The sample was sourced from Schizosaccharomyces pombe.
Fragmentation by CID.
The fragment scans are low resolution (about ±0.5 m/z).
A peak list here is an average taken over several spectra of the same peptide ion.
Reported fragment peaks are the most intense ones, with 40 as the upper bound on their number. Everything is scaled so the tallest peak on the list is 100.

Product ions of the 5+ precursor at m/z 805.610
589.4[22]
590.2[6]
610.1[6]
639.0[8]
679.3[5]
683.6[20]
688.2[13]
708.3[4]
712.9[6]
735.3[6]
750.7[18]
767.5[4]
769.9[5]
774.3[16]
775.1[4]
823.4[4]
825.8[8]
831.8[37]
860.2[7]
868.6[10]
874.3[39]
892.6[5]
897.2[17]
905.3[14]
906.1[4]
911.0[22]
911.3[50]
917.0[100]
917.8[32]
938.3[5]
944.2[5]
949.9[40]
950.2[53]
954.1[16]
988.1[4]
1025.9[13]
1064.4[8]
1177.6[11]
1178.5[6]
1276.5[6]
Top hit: IVDIFM[Oxidation]SQNLVQQATAFLLDALKDDNPEHSHLQTR (strong, 90%)
Elemental formula: C176H279N49O57S
Cleavages seen: 8 of 34
Protein match: Probable clathrin heavy chain (chc1, Q10161)
Position in protein: 546-580
Organism: Schizosaccharomyces pombe
Stretches of unproven order: I1-M6, S7-N9, A14-T15, F17-R35
Assignments:
589.4  b10++
735.3  b6
750.7  y19+++
774.3  y20+++
831.8  y22+++
874.3  y23+++
917.0  y24+++
949.9  y25+++
1064.4  b9
1177.6  b10
1178.5  b10 M+1
1276.5  b11